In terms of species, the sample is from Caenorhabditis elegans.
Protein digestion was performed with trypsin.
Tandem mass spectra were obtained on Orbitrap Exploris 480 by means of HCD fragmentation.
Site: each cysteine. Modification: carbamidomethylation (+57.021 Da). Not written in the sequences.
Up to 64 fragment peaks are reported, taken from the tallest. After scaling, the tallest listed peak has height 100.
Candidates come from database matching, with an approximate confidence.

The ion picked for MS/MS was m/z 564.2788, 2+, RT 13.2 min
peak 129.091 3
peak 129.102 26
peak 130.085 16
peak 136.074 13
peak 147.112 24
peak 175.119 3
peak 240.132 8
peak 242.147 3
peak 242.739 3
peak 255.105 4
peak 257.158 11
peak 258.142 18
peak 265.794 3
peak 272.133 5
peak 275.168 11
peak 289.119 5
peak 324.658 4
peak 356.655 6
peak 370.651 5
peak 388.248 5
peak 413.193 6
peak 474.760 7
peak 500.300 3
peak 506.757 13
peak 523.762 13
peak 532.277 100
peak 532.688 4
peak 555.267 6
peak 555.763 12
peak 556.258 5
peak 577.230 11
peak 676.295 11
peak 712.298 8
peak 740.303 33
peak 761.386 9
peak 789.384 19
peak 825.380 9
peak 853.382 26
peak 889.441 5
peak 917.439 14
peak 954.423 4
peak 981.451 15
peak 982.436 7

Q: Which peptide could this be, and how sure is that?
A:
* DRGTM[Oxidation]YLQK, probability 0.99

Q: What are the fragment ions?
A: 147.112: y1, 275.168: y2, 388.248: y3, 506.757: y8^2, 272.133: b2, 577.230: b5, 289.119: b5^2, 740.303: b6, 370.651: b6^2, 853.382: b7, 981.451: b8, 129.102: y1-18, 130.085: y1-17, 257.158: y2-18, 258.142: y2-17, 474.760: y8-64^2, 255.105: b2-17, 676.295: b6-64, 789.384: b7-64, 917.439: b8-64, 712.298: a6, 825.380: a7, 532.277: p-64^2, 555.267: p-18^2, 555.763: p-17^2, 242.147: int LQ, 136.074: immonium Y

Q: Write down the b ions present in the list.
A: b2, b5, b6, b7 and b8.

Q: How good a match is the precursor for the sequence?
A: The m/z should be 564.2793 in theory, so the error is -0.9 ppm.

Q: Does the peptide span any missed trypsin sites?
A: 1 in total, after R2.

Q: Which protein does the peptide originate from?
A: peptidylprolyl isomerase (fkb-6, O45418), residues 259 to 267.